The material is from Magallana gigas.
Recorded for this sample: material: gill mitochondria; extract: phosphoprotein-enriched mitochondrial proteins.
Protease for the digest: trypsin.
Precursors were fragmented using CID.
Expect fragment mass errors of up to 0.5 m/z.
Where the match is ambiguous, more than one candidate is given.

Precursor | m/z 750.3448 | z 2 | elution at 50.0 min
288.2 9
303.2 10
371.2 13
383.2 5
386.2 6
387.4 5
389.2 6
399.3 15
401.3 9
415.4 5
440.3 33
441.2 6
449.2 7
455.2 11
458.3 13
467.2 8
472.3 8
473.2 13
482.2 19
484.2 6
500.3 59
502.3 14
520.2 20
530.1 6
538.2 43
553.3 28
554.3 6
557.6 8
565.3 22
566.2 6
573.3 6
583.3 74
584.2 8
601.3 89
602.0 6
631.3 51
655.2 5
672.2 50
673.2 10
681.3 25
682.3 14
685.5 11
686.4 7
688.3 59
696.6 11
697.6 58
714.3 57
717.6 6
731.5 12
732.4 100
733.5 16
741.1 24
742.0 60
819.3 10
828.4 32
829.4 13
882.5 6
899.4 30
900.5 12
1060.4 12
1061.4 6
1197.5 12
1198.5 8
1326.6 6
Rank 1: (-17.03)-QC(+57.02)NSQAFQIHQR - very high, 99%
Modified residues: cyclisation to pyroglutamate on the N-terminus and carbamidomethylation on C2
Elemental formula: C62H94N22O20S
Error: +1.0 ppm
Explained intensity: 40%
Backbone bonds with an ion: 8 of 11
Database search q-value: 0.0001
From protein: Carbohydrate kinase domain-containing protein (CGI_10016816, K1RM86)
Position in protein: 60-71
Observed mass: 1498.675 Da
Matched peaks: 303.2 y2, 386.2 b3, 440.3 y3, 441.2 y3+i, 455.2 b4-H2O, 473.2 b4, 553.3 y4, 554.3 y4+i, 573.3 a5, 583.3 b5-H2O, 601.3 b5, 655.2 b6-NH3, 672.2 b6, 673.2 b6+i, 681.3 y5, 682.3 y5+i, 819.3 b7, 828.4 y6, 829.4 y6+i, 882.5 y7-NH3, 899.4 y7, 900.5 y7+i, 1060.4 b9, 1061.4 b9+i, 1197.5 b10, 1198.5 b10+i